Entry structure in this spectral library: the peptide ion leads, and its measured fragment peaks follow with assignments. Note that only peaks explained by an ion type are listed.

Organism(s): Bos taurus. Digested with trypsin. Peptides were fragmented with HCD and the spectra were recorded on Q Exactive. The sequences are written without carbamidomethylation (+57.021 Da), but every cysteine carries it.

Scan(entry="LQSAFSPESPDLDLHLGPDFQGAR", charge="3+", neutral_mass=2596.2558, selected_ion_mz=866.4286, mz=np.array([175.119, 242.150, 311.174, 329.182, 578.306, 676.307, 790.387, 825.916, 826.417, 847.407, 869.437, 960.490, 982.481, 1025.999, 1026.500, 1099.522, 1178.566, 1650.833]), y=np.array([17, 74, 18, 31, 23, 20, 18, 26, 30, 63, 52, 44, 100, 51, 79, 51, 39, 25]), ann=["y1", "b2", "b3-H2O", "b3", "y5", "y6-NH3", "y7", "y15++", "y15++ isotope", "y8", "y16++", "y9", "y18++", "y19++", "b10-H2O", "y20++", "y22++", "y15"])
Conf.: very strong, 99%

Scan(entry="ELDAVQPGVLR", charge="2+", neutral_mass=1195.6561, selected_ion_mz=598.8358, mz=np.array([175.119, 215.139, 225.124, 340.150, 358.161, 411.186, 429.199, 541.346, 652.385, 669.405, 768.475, 839.518]), y=np.array([10, 47, 18, 34, 9, 31, 10, 100, 15, 65, 37, 21]), ann=["y1", "a2", "b2-H2O", "b3-H2O", "b3", "b4-H2O", "b4", "y5", "y6-NH3", "y6", "y7", "y8"])
Conf.: very strong, 99%

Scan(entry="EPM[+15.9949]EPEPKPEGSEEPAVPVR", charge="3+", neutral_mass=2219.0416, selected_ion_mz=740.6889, mz=np.array([175.119, 227.104, 319.704, 356.127, 371.241, 485.171, 541.344, 633.820, 634.327, 638.399, 746.395, 767.437, 859.442, 914.966, 1266.629]), y=np.array([12, 14, 33, 48, 29, 21, 7, 23, 30, 100, 32, 8, 63, 8, 26]), ann=["y1", "b2", "y6++", "b3-H2O", "y3", "b4-H2O", "y5", "y12++", "y12++ isotope", "y6", "y14++", "y7", "y16++", "y17-H2O++", "y12"])
Conf.: very strong, 99%

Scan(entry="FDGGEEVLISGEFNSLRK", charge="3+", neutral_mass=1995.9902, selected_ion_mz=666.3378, mz=np.array([147.112, 235.107, 244.094, 263.103, 373.134, 519.268, 519.769, 617.367, 632.353, 746.410, 867.956, 925.470, 925.959, 950.496, 1037.537, 1150.606, 1263.706]), y=np.array([26, 68, 11, 61, 22, 14, 17, 14, 41, 24, 86, 55, 49, 54, 100, 38, 35]), ann=["y1", "a2", "int GGE", "b2", "int GGEE", "y9++", "y9++ isotope", "y5", "y11++", "y13++", "y16++", "y17++", "b17++", "y8", "y9", "y10", "y11"])
Conf.: very strong, 99%

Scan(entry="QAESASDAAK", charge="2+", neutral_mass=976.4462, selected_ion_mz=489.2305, mz=np.array([147.113, 182.093, 183.076, 218.150, 289.188, 312.121, 480.226, 491.246, 562.288, 649.315, 671.264, 742.306, 760.347, 778.362]), y=np.array([22, 16, 16, 12, 26, 11, 100, 37, 34, 36, 17, 12, 18, 33]), ann=["y1", "b2-H2O", "b2-NH3", "y2", "y3", "b3-NH3", "precursor-H2O++", "y5", "y6", "y7", "b7-H2O", "b8-H2O", "y8-H2O", "y8"])
Conf.: very strong, 99%

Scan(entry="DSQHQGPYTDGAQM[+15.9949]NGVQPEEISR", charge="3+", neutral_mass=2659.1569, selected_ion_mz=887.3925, mz=np.array([175.119, 262.151, 271.140, 365.693, 375.235, 420.716, 504.278, 596.243, 629.260, 653.268, 693.321, 730.372, 757.794, 766.800, 841.407, 852.332, 858.436, 893.370, 913.368, 957.487, 1014.532, 1128.562, 1186.473, 1257.514, 1385.556]), y=np.array([5, 17, 7, 9, 8, 7, 11, 11, 6, 7, 6, 100, 4, 5, 10, 8, 46, 7, 8, 8, 19, 17, 8, 15, 6]), ann=["y1", "y2", "int NGV", "y6++", "y3", "y7-H2O++", "y4", "b5", "b12++", "b6", "y12-H2O++", "y6", "b14-H2O++", "b14++", "y7-NH3", "b16++", "y7", "b17-NH3++", "b8", "y8", "y9", "y10", "b11", "b12", "b13"])
Conf.: very strong, 99%